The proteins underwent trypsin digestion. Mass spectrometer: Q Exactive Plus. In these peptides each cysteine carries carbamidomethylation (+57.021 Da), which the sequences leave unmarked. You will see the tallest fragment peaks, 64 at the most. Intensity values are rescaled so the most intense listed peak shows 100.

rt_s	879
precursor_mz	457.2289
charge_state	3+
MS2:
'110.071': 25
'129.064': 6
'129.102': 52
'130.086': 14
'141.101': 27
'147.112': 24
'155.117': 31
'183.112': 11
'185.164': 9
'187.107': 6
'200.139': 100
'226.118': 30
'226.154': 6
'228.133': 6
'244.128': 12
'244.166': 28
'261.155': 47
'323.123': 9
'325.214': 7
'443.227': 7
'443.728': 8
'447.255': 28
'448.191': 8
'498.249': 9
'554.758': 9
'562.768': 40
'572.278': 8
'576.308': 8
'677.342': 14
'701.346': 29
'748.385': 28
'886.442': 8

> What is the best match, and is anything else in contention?
NIEQHATESVNK
Confidence: near certain

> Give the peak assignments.
147.112	y1
261.155	y2
447.255	y4
576.308	y5
677.342	y6
748.385	y7
443.227	y8^2
228.133	b2
129.102	y1-18
130.086	y1-17
244.128	y2-17
498.249	y9-18^2
562.768	y10-18^2
200.139	a2
187.107	internal SV
110.071	immonium H